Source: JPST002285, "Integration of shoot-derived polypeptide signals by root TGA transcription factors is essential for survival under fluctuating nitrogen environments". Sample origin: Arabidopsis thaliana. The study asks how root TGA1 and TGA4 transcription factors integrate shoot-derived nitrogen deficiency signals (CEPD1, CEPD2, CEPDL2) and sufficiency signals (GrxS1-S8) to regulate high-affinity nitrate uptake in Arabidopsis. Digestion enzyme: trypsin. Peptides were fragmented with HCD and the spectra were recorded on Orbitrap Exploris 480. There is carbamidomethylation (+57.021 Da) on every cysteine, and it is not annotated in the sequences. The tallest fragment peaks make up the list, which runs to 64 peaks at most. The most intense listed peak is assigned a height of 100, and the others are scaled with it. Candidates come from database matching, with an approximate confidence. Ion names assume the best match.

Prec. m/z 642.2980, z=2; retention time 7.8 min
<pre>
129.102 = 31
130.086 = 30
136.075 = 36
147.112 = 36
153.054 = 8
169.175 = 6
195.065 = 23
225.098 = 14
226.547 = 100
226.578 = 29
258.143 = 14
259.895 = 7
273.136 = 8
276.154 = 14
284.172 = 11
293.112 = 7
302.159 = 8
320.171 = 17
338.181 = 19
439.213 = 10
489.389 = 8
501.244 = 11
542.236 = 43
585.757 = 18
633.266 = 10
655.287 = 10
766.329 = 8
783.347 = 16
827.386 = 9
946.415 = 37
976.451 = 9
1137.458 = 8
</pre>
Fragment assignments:
* 147.112 = y1
* 276.154 = y2
* 439.213 = y3
* 655.287 = y5
* 783.347 = y6
* 946.415 = y7
* 542.236 = y8++
* 585.757 = y9++
* 338.181 = b3
* 501.244 = b4
* 129.102 = y1-H2O
* 130.086 = y1-NH3
* 258.143 = y2-H2O
* 766.329 = y6-NH3
* 320.171 = b3-H2O
* 225.098 = int SH
* 293.112 = int EY
* 136.075 = Y immonium
Proposed peptides: {"LSHYQSEYEK": 0.99}
Calculated monoisotopic mass: 1282.5830 Da
Precursor error: -1.2 ppm
Bond coverage: 8 of 9
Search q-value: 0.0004
Neutral mass: 1282.581 Da
Residues whose order the peaks leave open: S6-E7